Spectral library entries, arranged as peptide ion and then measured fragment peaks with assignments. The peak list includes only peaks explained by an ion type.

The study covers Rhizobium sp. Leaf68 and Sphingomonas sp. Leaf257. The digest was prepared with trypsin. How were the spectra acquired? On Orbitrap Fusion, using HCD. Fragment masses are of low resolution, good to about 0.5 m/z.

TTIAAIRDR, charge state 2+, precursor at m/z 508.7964
175.1 = 1.00 [y1 or a2]
842.5 = 0.62 [b8]
499.9 = 0.43 [precursor-H2O²⁺]
407.8 = 0.40 [y7²⁺]
203.1 = 0.32 [b2]
613.3 = 0.30 [y5-NH3]
797.5 = 0.23 [y7-NH3]
298.2 = 0.21 [b3-H2O]
458.3 = 0.20 [b5 or y8²⁺]
701.4 = 0.16 [y6]
185.1 = 0.16 [b2-H2O]
157.1 = 0.14 [y1-H2O]
542.3 = 0.14 [y4-NH3]
843.5 = 0.14 [b8+i]
683.4 = 0.13 [y6-H2O]
351.2 = 0.10 [y6²⁺]
630.3 = 0.10 [y5]
290.2 = 0.08 [y2]
316.2 = 0.08 [b3]
798.4 = 0.08 [y7-NH3+i]
814.6 = 0.08 [y7]
387.2 = 0.08 [b4]
727.5 = 0.07 [b7]
Probability: 99%

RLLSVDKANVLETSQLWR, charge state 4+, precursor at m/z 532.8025
474.3 = 1.00 [y3]
548.9 = 0.85 [b10²⁺]
602.4 = 0.84 [y4]
361.2 = 0.68 [y2]
689.4 = 0.65 [y5]
540.0 = 0.63 [b10-H2O²⁺]
684.4 = 0.59 [b6]
790.5 = 0.49 [y6]
499.4 = 0.46 [b9²⁺]
175.2 = 0.45 [y1]
605.6 = 0.40 [b11²⁺]
919.5 = 0.38 [y7]
569.4 = 0.36 [b5]
585.3 = 0.32 [y4-NH3]
383.3 = 0.25 [b3]
670.0 = 0.22 [b12²⁺]
582.9 = 0.22 [y15³⁺]
475.4 = 0.22 [y3+i]
129.2 = 0.20 [a1]
603.4 = 0.19 [y4+i]
470.4 = 0.19 [b4]
711.6 = 0.17 [b13-H2O²⁺]
Probability: 99%